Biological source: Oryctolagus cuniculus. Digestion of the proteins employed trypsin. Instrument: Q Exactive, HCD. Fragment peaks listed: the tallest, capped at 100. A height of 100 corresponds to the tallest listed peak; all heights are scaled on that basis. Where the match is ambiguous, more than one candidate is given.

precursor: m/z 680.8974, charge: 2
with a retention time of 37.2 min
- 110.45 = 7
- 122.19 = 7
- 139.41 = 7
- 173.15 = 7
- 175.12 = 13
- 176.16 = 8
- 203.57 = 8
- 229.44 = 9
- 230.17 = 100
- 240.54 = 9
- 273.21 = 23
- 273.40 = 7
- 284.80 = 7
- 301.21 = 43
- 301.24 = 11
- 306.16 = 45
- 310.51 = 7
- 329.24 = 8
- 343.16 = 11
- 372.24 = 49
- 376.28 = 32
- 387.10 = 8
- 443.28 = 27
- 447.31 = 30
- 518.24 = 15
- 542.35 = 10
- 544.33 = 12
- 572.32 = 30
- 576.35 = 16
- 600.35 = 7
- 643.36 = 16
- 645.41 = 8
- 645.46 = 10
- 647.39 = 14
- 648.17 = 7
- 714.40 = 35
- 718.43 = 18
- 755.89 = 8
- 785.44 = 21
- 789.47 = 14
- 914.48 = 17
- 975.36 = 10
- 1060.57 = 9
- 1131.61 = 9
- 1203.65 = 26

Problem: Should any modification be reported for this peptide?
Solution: Yes, it has a TMT 6/10/11-plex tag on the N-terminus and a TMT 6/10/11-plex tag on K10.

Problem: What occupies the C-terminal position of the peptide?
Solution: It is lysine (K).

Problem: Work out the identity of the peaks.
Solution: 376.28 y1, 447.31 y2, 576.35 y3, 647.39 y4, 718.43 y5, 789.47 y6, 1060.57 y9, 301.21 b1, 372.24 b2, 443.28 b3, 572.32 b4, 643.36 b5, 714.40 b6, 785.44 b7, 914.48 b8, 273.21 a1, 544.33 a4, 343.16 internal AAEA, 230.17 tag ion

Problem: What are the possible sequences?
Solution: {"(tmt)-AAAEAAAEAK(tmt)": "high, 99%"}

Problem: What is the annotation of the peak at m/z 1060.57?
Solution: The signal at m/z 1060.57 corresponds to y9, namely the last 9 residues (AAEAAAEAK), charge 1+.

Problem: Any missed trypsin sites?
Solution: No missed cleavages.

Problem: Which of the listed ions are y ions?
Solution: y1, y2, y3, y4, y5, y6 and y9.

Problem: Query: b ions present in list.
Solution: b1, b2, b3, b4, b5, b6, b7 and b8.